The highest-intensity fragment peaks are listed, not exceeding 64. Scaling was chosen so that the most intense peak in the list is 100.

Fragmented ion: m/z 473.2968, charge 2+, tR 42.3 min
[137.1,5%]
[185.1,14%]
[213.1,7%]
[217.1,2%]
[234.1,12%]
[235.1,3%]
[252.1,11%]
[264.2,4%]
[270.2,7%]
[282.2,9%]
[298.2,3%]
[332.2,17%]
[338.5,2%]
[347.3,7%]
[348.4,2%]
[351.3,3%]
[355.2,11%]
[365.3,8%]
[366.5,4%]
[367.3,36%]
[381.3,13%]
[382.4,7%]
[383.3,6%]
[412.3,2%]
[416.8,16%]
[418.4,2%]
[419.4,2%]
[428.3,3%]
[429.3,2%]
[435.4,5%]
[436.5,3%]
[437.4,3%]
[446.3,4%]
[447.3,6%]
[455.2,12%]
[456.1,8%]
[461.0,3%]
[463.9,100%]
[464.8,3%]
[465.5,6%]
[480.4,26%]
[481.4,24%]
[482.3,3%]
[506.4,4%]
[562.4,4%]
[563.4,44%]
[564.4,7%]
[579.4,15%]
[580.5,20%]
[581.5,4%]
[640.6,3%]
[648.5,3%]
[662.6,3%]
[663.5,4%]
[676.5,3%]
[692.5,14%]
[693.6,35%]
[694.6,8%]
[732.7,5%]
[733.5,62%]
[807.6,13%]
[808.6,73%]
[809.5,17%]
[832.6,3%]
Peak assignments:
  298.2 y2 +LR[Label:13C(6)15N(4)]
  435.4 y3 +H
  506.4 y4 +A
  563.4 y5 +G
  282.2 y5²⁺
  676.5 y6 +I
  733.5 y7 +G
  367.3 y7²⁺
  832.6 y8 +V
  416.8 y8²⁺
  213.1 b2 +IV
  270.2 b3 +G
  648.5 b7
  381.3 b8²⁺ +L
  418.4 y3-NH3
  252.1 b3-H2O
  365.3 b4-H2O
  185.1 y1 or a2
  463.9 prec-H2O²⁺
  564.4 y5+i
Assignment: IVGIGAHLR[Label:13C(6)15N(4)]
ID confidence: 0.99
Modifications: a heavy SILAC label on R9
Formula: C36[13C]6H74N10[15N]4O10
Theoretical neutral mass: 944.5795 Da
Mass error: -0.5 ppm
Share of listed intensity explained: 46%
Cleavages seen: 8 of 8
Precursor neutral mass: 944.579 Da

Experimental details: Species: Staphylococcus aureus subsp. aureus str. Newman. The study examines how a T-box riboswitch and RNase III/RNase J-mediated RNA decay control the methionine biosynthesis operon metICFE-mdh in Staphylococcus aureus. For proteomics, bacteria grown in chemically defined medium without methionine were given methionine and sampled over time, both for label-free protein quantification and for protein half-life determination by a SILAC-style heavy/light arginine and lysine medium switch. The protease used was trypsin. Precursors were fragmented using CID. The fragment scans are low resolution (about ±0.5 m/z).